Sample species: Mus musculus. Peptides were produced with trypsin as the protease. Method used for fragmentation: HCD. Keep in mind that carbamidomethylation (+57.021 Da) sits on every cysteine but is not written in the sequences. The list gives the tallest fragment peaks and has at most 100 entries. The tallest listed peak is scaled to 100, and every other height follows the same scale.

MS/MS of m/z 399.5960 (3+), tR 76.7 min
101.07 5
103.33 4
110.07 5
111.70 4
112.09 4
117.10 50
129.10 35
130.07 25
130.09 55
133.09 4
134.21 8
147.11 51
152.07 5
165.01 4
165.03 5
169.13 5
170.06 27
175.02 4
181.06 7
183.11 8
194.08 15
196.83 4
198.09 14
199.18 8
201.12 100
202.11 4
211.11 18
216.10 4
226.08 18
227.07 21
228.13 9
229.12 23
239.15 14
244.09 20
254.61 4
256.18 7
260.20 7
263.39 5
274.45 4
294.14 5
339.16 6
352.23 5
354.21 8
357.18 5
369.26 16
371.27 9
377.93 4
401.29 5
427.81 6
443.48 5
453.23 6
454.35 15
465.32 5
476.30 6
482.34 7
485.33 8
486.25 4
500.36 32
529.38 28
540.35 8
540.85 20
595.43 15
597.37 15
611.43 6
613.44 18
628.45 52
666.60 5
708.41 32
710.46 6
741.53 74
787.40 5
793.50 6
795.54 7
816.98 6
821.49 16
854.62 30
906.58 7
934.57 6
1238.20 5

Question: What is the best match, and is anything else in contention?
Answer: VQDLLVRLLK
Confidence in the match: very high, 99%

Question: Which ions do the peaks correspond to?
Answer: 741.53 y6 | 130.09 y1-NH3 | 628.45 y5 | 147.11 y1 | 129.10 y1-H2O | 854.62 y7 | 529.38 y4 | 540.85 y9-NH3²⁺ | 211.11 b2-NH3 | 369.26 internal LVR | 371.27 y6²⁺ | 228.13 b2 | 540.35 y9-H2O²⁺ | 485.33 y8²⁺ | 260.20 y2 | 482.34 internal LLVR | 427.81 y7²⁺ | 611.43 y5-NH3 | 101.07 immonium Q | 357.18 internal QDL | 112.09 immonium R-NH3

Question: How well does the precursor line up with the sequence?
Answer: m/z (calc) = 399.5957; error = +0.8 ppm.

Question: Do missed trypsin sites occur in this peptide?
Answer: 1, located after R7.

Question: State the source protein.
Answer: Bromodomain adjacent to zinc finger domain protein 2A (Baz2a, Q91YE5), residues 887 to 896.